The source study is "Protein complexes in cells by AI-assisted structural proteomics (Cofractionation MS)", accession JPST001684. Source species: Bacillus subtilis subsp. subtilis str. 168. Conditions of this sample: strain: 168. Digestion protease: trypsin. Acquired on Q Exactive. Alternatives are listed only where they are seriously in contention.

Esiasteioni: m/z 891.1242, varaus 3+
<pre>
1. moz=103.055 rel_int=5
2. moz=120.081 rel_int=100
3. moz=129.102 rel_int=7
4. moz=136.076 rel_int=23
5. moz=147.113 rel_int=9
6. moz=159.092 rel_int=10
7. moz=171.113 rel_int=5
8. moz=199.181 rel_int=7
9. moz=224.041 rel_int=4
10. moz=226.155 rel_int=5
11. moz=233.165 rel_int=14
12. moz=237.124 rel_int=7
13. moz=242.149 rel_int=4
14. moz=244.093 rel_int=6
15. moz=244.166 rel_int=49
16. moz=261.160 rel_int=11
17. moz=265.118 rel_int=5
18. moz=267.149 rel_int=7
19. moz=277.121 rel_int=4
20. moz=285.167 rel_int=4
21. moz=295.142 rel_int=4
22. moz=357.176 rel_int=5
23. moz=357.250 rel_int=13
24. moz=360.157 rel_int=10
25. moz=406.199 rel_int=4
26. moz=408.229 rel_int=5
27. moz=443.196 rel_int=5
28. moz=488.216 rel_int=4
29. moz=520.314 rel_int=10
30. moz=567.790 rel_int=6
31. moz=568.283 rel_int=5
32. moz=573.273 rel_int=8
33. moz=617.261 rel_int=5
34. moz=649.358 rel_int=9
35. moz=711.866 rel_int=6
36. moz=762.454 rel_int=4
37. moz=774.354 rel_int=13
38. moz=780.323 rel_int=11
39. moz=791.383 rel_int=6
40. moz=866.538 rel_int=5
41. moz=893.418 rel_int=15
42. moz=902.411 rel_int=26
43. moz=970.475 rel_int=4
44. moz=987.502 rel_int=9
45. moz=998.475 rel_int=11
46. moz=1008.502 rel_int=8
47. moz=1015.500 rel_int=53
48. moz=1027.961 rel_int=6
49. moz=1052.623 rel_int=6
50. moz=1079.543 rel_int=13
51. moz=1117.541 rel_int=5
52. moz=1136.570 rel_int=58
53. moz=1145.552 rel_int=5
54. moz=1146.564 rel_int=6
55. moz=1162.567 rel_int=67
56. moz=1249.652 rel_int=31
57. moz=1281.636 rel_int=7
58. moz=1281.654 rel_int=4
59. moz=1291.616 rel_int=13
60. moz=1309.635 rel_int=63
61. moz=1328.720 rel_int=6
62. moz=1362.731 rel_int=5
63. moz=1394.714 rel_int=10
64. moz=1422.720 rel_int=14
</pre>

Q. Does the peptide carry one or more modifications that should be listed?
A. Modifications to report: none.

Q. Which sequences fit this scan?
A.
#1 QRYPNDQLFFIIGADMIEYLPK, 0.99

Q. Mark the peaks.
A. imm(F) (120.081), b9 (1162.567), b10 (1309.635), y10 (1136.570), b8 (1015.500), y2 (244.166), y11 (1249.652), b7 (902.411), imm(Y) (136.076), internal-LF-CO (233.165), b11 (1422.720), b10-H2O (1291.616), b6 (774.354), y3 (357.250), y9 (1079.543), b8-NH3 (998.475), internal-LF (261.160), y4 (520.314), internal-DMI (360.157), a8 (987.502), y1 (147.113), y5 (649.358), b9-NH3(2+) (573.273), y8 (1008.502), a10 (1281.636), y1-H2O (129.102), b11(2+) (711.866), b9-NH3 isotope (1146.564), internal-DQ (244.093), y12 (1362.731), b9-NH3 (1145.552), internal-DQL (357.176), y2-H2O (226.155), internal-LFF (408.229), internal-IG (171.113), b7-NH3(2+) (443.196), b2 (285.167), internal-QL (242.149), internal-IEY (406.199)

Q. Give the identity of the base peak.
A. The peak at m/z 120.081 is imm(F): the immonium ion of phenylalanine.

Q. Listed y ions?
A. y1, y2, y3, y4, y5, y8, y9, y10, y11 and y12.

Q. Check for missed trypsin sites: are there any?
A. 1: after R2.